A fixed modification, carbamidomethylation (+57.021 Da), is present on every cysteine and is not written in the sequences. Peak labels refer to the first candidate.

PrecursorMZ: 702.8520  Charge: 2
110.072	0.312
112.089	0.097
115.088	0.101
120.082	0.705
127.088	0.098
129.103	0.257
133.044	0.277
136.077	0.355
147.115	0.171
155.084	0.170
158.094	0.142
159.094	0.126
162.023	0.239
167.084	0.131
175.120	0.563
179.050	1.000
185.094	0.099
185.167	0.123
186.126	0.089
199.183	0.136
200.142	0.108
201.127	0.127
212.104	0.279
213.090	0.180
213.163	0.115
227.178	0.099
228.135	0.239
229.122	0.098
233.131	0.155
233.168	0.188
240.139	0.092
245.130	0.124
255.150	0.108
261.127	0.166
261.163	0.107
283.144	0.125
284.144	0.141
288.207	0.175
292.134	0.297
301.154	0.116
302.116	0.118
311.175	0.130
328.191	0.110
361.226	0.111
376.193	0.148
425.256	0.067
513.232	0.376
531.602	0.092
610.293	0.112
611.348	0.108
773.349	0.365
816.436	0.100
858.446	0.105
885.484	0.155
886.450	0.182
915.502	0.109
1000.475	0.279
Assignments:
mz,ion
133.044,imm C(cam)
136.077,imm Y
179.050,y1
186.126,b2
283.144,b3-H2O
292.134,y2
301.154,b3
513.232,b5
610.293,b6
773.349,b7
858.446,a8
886.450,b8
1000.475,b9
Rank 1: KGDPDPYINILC (99%)
Formula: C62H97N15O20S | Monoisotopic mass: 1403.6755 Da | Error: +9.9 ppm | Intensity explained: 34% | Backbone bonds with an ion: 9 of 11 | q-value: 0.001 | Order not shown by the fragments: K1-G2, P4-D5

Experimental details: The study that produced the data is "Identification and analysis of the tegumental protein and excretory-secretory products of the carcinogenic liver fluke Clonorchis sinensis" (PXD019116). The study covers Rattus norvegicus and Clonorchis sinensis. Conditions of this sample: time: adult stage. The sample was digested using trypsin. For these measurements the instrument was LTQ Orbitrap Elite.